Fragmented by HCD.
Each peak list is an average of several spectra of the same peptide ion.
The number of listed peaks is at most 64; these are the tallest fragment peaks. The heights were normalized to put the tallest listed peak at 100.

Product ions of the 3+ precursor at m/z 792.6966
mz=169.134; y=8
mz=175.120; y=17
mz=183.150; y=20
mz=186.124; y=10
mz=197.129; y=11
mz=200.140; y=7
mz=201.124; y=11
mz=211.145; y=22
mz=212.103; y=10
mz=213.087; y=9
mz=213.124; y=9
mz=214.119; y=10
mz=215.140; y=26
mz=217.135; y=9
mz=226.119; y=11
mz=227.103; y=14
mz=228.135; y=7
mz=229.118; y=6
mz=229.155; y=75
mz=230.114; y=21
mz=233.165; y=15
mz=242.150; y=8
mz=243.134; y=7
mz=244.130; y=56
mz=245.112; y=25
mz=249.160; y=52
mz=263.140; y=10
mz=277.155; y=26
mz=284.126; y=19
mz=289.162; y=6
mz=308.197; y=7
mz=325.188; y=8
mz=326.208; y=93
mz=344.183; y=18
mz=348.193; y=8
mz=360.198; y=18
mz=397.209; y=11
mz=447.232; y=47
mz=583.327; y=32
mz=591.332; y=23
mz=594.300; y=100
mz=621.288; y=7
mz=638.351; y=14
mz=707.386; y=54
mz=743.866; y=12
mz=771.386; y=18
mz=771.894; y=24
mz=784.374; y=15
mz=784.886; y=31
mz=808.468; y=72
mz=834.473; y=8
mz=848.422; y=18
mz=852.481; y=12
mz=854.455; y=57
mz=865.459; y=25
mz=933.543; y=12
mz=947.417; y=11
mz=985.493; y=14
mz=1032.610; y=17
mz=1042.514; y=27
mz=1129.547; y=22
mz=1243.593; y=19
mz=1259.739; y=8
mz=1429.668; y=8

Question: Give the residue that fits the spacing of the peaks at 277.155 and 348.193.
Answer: Between the peaks lies a gap of 71.038, matching alanine (A), for which the residue mass is 71.037.

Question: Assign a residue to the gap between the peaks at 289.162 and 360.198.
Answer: With a residue mass of 71.037, alanine (A) matches the gap of 71.036.

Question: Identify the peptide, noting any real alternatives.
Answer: YLASGEYYWNSGMFLFSANR
Probability: 99%

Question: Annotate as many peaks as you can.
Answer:
ion	m/z
y(5)	594.300
y(7)	854.455
y(6)	707.386
a(2)	249.160
y(4)	447.232
y(9)	1042.514
b(2)	277.155
y(10)	1129.547
y(11)	1243.593
y(3)	360.198
y(1)	175.120
y(8)	985.493
b(8)	947.417
y(12)	1429.668
b(3)	348.193
b(6)	621.288
y(2)	289.162

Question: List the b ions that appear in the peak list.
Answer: b2, b3, b6 and b8.

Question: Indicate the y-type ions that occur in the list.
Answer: y1, y2, y3, y4, y5, y6, y7, y8, y9, y10, y11 and y12.